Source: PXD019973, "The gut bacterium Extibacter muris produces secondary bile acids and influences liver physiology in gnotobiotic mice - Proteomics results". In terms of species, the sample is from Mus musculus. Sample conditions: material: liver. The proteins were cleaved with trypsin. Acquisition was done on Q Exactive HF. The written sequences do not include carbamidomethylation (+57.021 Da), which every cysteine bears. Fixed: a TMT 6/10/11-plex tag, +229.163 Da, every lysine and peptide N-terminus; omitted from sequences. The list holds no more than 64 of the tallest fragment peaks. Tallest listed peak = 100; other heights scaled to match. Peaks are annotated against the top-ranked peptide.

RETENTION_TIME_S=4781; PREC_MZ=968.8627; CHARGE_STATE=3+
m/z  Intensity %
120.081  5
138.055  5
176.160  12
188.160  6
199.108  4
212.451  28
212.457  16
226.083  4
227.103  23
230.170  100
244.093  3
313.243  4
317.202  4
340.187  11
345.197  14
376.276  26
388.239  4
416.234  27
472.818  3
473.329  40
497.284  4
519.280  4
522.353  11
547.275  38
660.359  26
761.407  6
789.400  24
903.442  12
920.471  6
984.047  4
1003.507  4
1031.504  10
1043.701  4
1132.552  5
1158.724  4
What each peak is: 376.276 -> y1, 473.329 -> y2, 472.818 -> y4^2+, 1043.701 -> y5, 522.353 -> y5^2+, 1158.724 -> y6, 345.197 -> b1, 416.234 -> b2, 547.275 -> b3, 660.359 -> b4, 789.400 -> b5, 903.442 -> b6, 1031.504 -> b7, 1132.552 -> b8, 317.202 -> a1, 388.239 -> a2, 519.280 -> a3, 761.407 -> a5, 1003.507 -> a7, 199.108 -> int. TP, 226.083 -> int. EN-H2O, 227.103 -> int. PE, 244.093 -> int. EN, 340.187 -> int. PEL, 120.081 -> F immonium, 230.170 -> cleaved tag
Possible sequences:
1. DAMLENQTPELFQDVNKPK - 0.99
Formula: C120[13C]12H213N28[15N]3O39S | Mass error: -0.3 ppm | Intensity explained: 83% | Bonds covered: 13 of 18 | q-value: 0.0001 | Protein match: Fatty acid synthase (Fasn, P19096) | Protein's organism: Mus musculus | Order taken from the database: P9-Q13, N16-K17